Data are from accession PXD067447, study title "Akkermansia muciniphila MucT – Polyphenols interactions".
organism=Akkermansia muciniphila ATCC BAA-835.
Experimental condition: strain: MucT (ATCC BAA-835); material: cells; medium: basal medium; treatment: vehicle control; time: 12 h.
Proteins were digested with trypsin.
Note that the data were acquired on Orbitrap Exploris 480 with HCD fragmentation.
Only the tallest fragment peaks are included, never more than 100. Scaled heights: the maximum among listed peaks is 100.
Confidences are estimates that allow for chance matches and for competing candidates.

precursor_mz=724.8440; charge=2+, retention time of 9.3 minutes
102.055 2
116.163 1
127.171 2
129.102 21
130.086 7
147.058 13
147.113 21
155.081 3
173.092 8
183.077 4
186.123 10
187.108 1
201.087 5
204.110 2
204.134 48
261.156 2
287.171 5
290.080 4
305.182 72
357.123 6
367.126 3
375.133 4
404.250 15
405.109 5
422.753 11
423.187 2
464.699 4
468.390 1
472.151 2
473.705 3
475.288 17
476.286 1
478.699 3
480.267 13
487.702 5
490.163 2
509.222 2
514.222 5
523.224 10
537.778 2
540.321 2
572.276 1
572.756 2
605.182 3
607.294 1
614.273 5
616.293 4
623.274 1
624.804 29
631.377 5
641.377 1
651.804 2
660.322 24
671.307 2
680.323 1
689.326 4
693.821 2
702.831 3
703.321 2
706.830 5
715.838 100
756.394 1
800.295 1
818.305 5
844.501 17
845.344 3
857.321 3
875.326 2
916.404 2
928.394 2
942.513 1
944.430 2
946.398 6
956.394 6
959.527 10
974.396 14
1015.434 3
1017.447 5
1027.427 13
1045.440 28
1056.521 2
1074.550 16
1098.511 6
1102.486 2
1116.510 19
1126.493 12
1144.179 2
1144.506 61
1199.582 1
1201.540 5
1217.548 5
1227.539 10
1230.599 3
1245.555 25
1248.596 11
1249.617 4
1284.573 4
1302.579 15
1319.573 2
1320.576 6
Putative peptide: EAC[Propionamide]DDGRGVAVTGK (confidence 90%)
Modifications: propionamide on C3 | Formula: C57H97N19O23S | Monoisotopic mass: 1447.6725 Da | Protein: succinate dehydrogenase (Amuc_0985, B2UQS9) | Residues: 354-367 | Taxon: Akkermansia muciniphila | Residues whose order the peaks leave open: G6-R7
Peak assignments: 147.113 is y1 +K, 204.134 is y2 +G, 305.182 is y3 +T, 404.250 is y4 +V, 475.288 is y5 +A, 631.377 is y7 +GV, 844.501 is y9 +GR, 422.753 is y9^2, 959.527 is y10 +D, 480.267 is y10^2, 1074.550 is y11 +D, 537.778 is y11^2, 1248.596 is y12 +C[Propionamide], 624.804 is y12^2, 660.322 is y13^2 +A, 201.087 is b2 +EA, 375.133 is b3 +C[Propionamide], 490.163 is b4 +D, 605.182 is b5 +D, 818.305 is b7 +GR, 875.326 is b8 +G, 974.396 is b9 +V, 487.702 is b9^2, 1045.440 is b10 +A, 523.224 is b10^2, 1144.506 is b11 +V, 572.756 is b11^2, 1245.555 is b12 +T, 623.274 is b12^2, 1302.579 is b13 +G, 129.102 is y1-H2O, 130.086 is y1-NH3, 186.123 is y2-H2O, 187.108 is y2-NH3, 287.171 is y3-H2O, 942.513 is y10-NH3, 1230.599 is y12-H2O, 616.293 is y12-NH3^2, 183.077 is b2-H2O, 357.123 is b3-H2O, 472.151 is b4-H2O, 800.295 is b7-H2O, 857.321 is b8-H2O, 956.394 is b9-H2O, 478.699 is b9-H2O^2, 1027.427 is b10-H2O, 514.222 is b10-H2O^2, 1126.493 is b11-H2O, 1227.539 is b12-H2O, 614.273 is b12-H2O^2, 1284.573 is b13-H2O, 102.055 is a1, 173.092 is a2, 946.398 is a9, 1017.447 is a10, 1116.510 is a11, 715.838 is precursor-H2O^2, 290.080 is internal-C[Propionamide]D, 405.109 is internal-C[Propionamide]DD